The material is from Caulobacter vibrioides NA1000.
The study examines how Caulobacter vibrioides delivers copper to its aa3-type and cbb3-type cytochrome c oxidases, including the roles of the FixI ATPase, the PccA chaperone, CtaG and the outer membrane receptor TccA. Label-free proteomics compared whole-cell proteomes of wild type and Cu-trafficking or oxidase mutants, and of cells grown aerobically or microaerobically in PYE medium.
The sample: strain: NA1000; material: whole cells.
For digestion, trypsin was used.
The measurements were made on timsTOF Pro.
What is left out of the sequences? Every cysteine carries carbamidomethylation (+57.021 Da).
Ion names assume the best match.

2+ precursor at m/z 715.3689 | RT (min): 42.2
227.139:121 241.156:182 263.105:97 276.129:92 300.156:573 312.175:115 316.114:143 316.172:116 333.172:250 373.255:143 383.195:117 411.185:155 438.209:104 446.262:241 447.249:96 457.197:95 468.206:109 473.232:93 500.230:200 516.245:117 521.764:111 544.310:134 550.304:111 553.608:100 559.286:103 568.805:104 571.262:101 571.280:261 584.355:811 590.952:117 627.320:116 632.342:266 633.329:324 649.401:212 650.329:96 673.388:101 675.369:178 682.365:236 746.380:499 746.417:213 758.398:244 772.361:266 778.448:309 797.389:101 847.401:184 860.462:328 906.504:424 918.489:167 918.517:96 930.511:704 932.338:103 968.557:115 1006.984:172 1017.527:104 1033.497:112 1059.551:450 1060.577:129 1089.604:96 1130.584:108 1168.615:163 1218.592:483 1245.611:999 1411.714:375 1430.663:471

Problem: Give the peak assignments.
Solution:
300.156 b3
316.114 int. DAE
333.172 y3
446.262 y4
500.230 b5
521.764 y9-17^2+
571.280 b6
632.342 y5
746.380 y6
930.511 y8
1059.551 y9
1130.584 y10
1168.615 b11
1245.611 y11

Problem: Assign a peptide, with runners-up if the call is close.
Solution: ALDAEALNWLADK (secure, 99%)